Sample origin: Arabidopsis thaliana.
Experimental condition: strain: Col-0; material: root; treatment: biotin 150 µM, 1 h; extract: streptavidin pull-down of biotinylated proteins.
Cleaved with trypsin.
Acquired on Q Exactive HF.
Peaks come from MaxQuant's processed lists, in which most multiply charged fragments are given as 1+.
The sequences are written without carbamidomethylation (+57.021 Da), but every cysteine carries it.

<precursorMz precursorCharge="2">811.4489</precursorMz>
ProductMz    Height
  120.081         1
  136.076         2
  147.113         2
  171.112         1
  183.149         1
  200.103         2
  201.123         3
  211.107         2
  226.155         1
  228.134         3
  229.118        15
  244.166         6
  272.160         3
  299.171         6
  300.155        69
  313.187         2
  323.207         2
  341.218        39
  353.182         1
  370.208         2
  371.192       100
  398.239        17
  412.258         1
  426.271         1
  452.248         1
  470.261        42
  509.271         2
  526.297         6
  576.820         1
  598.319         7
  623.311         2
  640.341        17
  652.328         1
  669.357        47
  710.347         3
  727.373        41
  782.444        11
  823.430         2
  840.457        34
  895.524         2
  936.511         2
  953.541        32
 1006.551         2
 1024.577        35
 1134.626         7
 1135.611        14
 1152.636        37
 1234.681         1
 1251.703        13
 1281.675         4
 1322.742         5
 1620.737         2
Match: [+27.9949]-SLAAVQALLSNQGPPK
Match probability: 85%
Mods: formylation on the N-terminus; Monoisotopic mass: 1620.8835 Da; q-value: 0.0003; Residues whose order the peaks leave open: S1-L2
Fragment ions: 147.113 = y1, 171.112 = internal-AV, 200.103 = internal-QA, 201.123 = a2, 211.107 = b2-H2O, 226.155 = y2-H2O, 228.134 = internal-VQ, 229.118 = b2, 244.166 = y2, 272.160 = a3, 299.171 = internal-AVQ, 300.155 = b3, 313.187 = internal-QAL, 323.207 = y3-H2O, 341.218 = y3, 353.182 = b4-H2O, 370.208 = internal-AAVQ, 371.192 = b4, 398.239 = y4, 412.258 = internal-VQAL, 426.271 = internal-QALL, 452.248 = b5-H2O, 470.261 = b5, 509.271 = y5-NH3, 526.297 = y5, 576.820 = y11²⁺, 598.319 = b6, 623.311 = y6-NH3, 640.341 = y6, 652.328 = b7-NH3, 669.357 = b7, 710.347 = y7-NH3, 727.373 = y7, 782.444 = b8, 823.430 = y8-NH3, 840.457 = y8, 895.524 = b9, 936.511 = y9-NH3, 953.541 = y9, 1024.577 = y10, 1134.626 = y11-H2O, 1135.611 = y11-NH3, 1152.636 = y11, 1234.681 = y12-NH3, 1251.703 = y12, 1281.675 = b13, 1322.742 = y13